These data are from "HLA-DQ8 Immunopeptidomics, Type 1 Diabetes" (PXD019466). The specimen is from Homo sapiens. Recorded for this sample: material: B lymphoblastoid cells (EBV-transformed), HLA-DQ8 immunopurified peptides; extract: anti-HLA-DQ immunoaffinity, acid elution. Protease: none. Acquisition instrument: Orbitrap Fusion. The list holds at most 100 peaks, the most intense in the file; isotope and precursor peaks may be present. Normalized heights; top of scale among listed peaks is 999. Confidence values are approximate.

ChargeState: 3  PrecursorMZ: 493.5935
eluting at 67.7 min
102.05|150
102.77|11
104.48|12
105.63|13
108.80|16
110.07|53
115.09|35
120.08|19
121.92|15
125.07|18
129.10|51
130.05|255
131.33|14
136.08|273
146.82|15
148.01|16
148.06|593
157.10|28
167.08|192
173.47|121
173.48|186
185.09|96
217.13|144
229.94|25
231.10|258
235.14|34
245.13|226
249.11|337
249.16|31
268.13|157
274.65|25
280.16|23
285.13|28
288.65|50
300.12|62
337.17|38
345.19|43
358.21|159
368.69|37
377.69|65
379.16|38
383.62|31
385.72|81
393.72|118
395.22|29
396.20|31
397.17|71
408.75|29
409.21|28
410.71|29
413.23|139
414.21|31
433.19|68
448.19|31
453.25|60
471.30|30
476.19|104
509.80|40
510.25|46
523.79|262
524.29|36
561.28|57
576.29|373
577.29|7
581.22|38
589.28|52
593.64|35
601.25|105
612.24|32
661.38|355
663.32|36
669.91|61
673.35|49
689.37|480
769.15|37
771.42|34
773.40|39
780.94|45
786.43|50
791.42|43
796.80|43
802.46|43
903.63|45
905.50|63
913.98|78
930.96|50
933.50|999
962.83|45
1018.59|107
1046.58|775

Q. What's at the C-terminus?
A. That is glutamate (E).

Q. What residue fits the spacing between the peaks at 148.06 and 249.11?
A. Observed difference: 101.05. Matching residue: threonine (T). Residue mass: 101.05.

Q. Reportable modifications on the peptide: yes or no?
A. No modification to report.

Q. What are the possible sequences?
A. KFHYLPFLPSTE
Probability: 0.99

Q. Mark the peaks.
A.
- Imm-E, 102.05
- Imm-H, 110.07
- Imm-F, 120.08
- y_1-H2O, 130.05
- Imm-Y, 136.08
- y_1, 148.06
- internal-PS-CO, 157.10
- internal-PS-H2O, 167.08
- internal-PS, 185.09
- internal-PF-CO, 217.13
- y_2-H2O, 231.10
- internal-PF, 245.13
- y_2, 249.11
- internal-FH, 285.13
- b_4^2, 288.65
- b_5^2, 345.19
- internal-LPF, 358.21
- b_6^2, 393.72
- b_3-H2O, 395.22
- b_3-NH3, 396.20
- b_3, 413.23
- internal-HYL, 414.21
- y_4, 433.19
- internal-FHY, 448.19
- internal-LPFL, 471.30
- b_8^2, 523.79
- b_8^2 M+1, 524.29
- internal-FHYL, 561.28
- b_4, 576.29
- b_4 M+1, 577.29
- a_5, 661.38
- b_5, 689.37
- b_6, 786.43
- a_7, 905.50
- b_7, 933.50
- a_8, 1018.59
- b_8, 1046.58

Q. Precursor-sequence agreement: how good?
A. Calculated m/z: 493.5941; error: -1.3 ppm.